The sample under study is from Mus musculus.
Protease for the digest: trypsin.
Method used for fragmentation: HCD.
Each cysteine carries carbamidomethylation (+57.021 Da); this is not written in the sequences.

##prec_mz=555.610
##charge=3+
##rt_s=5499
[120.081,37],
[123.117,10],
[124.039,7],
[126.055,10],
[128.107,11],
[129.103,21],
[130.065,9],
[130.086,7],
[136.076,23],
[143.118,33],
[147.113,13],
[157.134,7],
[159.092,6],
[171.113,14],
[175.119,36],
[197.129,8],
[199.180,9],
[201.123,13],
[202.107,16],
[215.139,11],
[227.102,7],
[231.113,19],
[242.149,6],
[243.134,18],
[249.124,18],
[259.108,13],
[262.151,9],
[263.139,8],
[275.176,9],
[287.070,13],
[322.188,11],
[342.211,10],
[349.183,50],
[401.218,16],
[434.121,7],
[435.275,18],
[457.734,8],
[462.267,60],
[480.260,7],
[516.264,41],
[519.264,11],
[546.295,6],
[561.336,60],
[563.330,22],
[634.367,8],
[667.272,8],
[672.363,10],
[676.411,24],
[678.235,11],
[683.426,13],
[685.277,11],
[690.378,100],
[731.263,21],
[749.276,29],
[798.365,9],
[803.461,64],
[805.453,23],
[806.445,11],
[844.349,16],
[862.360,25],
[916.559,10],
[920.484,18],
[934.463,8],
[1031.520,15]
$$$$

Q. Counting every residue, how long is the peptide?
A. Length: 16 residues.

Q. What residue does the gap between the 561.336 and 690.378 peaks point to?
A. Here the gap is 129.042, a match for glutamate (E) with its residue mass of 129.043.

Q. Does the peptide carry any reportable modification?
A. Yes, oxidation on M2.

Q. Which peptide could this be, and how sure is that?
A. GM(ox)GTDEAAIIEVLSSR
Probability correct: 0.99
Close rivals: none

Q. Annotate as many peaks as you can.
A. 690.38 is y6, 803.46 is y7, 462.27 is y4, 561.34 is y5, 349.18 is y3, 175.12 is y1, 749.28 is b8, 862.36 is b9, 731.26 is b8-H2O, 243.13 is int(IE), 844.35 is b9-H2O, 201.12 is int(LS), 678.24 is b7, 215.14 is int(IE-CO), 685.28 is b8-CH4SO, 672.36 is y6-H2O, 262.15 is y2, 798.37 is b9-CH4SO

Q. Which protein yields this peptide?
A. Annexin A13 (Anxa13, Q99JG3), residues 30 to 45.

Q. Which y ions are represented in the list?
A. y1, y2, y3, y4, y5, y6 and y7.